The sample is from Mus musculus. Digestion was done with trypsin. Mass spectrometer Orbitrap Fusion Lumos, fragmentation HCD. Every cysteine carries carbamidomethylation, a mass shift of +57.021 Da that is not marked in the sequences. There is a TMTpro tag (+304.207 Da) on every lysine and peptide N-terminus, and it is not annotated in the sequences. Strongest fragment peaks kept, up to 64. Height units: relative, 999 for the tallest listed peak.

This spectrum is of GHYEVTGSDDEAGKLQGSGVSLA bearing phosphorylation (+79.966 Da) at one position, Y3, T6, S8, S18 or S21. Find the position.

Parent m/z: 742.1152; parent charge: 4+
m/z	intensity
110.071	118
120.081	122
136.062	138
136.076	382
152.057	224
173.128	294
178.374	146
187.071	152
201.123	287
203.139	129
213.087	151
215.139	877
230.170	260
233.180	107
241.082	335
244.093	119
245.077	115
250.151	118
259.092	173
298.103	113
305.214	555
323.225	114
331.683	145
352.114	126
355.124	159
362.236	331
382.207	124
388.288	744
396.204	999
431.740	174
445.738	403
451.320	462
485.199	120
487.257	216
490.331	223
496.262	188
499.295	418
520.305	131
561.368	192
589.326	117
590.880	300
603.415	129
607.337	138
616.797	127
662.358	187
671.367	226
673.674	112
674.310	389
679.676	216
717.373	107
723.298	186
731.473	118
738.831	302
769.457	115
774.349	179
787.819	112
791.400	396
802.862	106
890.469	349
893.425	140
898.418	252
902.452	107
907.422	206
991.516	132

ion(s): b_6++ at 496.262 and b_6 at 991.516 | fits: S8 | does not fit: T6. On the basis of b_4++ at 396.204, b_5++ at 445.738 and b_4 at 791.400, the site that fits is S8, not Y3. For b_10++ at 723.298 and b_11++ at 787.819, S8 gives a match and placement on S18 gives none. The site turns out to be S8: GHYEVTGS(+79.97)DDEAGKLQGSGVSLA.

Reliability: fairly confident, 95%
Fragment ions: immonium H (110.07) | immonium Y (136.08) | y_2 (203.14) | b_2++ (250.15) | whole tag (305.21) | b_3++ (331.68) | b_1 (362.24) | b_4++ (396.20) | b_5++ (445.74) | b_6-H2O++ (487.26) | b_6++ (496.26) | b_2 (499.30) | int AGK (561.37) | int GKL (603.42) | b_9-H3PO4++ (616.80) | b_3 (662.36) | b_10-H3PO4++ (674.31) | b_10++ (723.30) | int GKLQ (731.47) | b_11-H3PO4++ (738.83) | b_12-H3PO4++ (774.35) | b_11++ (787.82) | b_4 (791.40) | b_13-H3PO4++ (802.86) | b_5 (890.47) | b_6 (991.52)